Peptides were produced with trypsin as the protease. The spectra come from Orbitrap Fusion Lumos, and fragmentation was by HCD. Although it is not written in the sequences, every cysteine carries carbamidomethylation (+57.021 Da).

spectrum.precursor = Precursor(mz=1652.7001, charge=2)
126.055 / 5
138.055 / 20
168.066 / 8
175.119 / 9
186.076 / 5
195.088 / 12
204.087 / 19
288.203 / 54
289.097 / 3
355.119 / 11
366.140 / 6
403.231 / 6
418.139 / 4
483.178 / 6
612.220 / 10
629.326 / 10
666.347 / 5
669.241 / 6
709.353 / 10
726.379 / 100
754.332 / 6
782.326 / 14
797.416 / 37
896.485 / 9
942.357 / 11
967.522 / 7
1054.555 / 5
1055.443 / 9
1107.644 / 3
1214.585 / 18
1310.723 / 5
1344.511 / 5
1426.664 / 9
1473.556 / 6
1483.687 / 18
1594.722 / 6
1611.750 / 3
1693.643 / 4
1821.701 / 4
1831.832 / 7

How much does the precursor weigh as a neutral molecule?
Multiplying (m/z − 1.00728) by 2 gives a neutral mass of 3303.386 Da.

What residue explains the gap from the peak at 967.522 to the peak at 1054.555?
The distance between the peaks is 87.033, which fits the residue mass of serine (S), 87.032.

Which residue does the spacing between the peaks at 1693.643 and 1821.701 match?
The separation is 128.058, consistent with glutamine (Q) at residue mass 128.059.

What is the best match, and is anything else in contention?
GHCQEGLCICEEGYQGPDCSAVAPPEDLR
Reliability: 99%

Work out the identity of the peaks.
y1 = 175.119, y2 = 288.203, y3 = 403.231, y5 = 629.326, y6 = 726.379, y7 = 797.416, y8 = 896.485, y9 = 967.522, y10 = 1054.555, y11 = 1214.585, y13 = 1426.664, y14 = 1483.687, y15 = 1611.750, y17 = 1831.832, b2 = 195.088, b3 = 355.119, b4 = 483.178, b5 = 612.220, b6 = 669.241, b7 = 782.326, b8 = 942.357, b9 = 1055.443, b11 = 1344.511, b12 = 1473.556, b14 = 1693.643, b15 = 1821.701, y6-NH3 = 709.353, y15-NH3 = 1594.722, a7 = 754.332, int CQ = 289.097, int CQE = 418.139

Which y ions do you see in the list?
y1, y2, y3, y5, y6, y7, y8, y9, y10, y11, y13, y14, y15 and y17.

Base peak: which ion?
That's y6 at m/z 726.379, in other words the last 6 residues (PPEDLR), charge 1+.

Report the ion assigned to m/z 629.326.
Assignment for m/z 629.326: y5, i.e. the last 5 residues (PEDLR), charge 1+.

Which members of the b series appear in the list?
b2, b3, b4, b5, b6, b7, b8, b9, b11, b12, b14 and b15.